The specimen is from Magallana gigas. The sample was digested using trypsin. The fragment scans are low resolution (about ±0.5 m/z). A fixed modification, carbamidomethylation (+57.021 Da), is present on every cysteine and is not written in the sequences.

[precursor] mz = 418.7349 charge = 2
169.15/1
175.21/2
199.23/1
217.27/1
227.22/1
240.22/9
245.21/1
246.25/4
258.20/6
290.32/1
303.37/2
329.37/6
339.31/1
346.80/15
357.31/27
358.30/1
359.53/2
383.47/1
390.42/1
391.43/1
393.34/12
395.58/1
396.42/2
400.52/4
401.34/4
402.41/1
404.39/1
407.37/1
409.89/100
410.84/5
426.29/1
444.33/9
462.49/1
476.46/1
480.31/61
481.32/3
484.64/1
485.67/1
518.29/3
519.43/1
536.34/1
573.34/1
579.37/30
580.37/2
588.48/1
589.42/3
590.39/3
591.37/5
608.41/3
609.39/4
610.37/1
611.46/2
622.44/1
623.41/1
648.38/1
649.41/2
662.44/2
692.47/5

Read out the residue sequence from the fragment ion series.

The precursor sits at m/z 418.7349 with charge 2+, so the neutral mass is 835.455 Da.

y series from the C-terminal end, starting value H2O + H+ (19.018):
y2 246.25: +227.23 = perhaps A + R, or K/Q + V, or L/I + N (order unknown)
y3 393.34: +147.09 = F
y4 480.31: +86.97 = S
y5 579.37: +99.06 = V
y6 692.47: +113.10 = L/I
Delta mass, final y ion to intact peptide (MH+): 143.99 = perhaps G + S (order unknown)

The b ladder begins at 1.007 (a proton) and is read from the N-terminus:
b? 258.20: +257.19 = perhaps A + W, or C(+57.02) + P, or E + K/Q, or R + T (order unknown)
b? 357.31: +99.11 = V
b? 444.33: +87.02 = S
b? 591.37: +147.04 = F
b? 662.44: +71.07 = A
Remainder from the last b ion to MH+ minus water: 156.01 = R

Sequence with mass gaps: [143.99 Da]LVSFAR. Read L as L or I.

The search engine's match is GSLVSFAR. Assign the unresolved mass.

Gap 143.99 -> GS (144.053)
Total: 835.455 Da calculated, 835.455 Da from the precursor.

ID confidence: almost certain
Fragment ions: b3-H2O (240.22), y2 (246.25), b3 (258.20), a4 (329.37), y6(2+) (346.80), b4 (357.31), b4+i (358.30), y3 (393.34), p-H2O(2+) (409.89), b5 (444.33), y4 (480.31), y4+i (481.32), y5 (579.37), y5+i (580.37), b6 (591.37), b7 (662.44), y6 (692.47)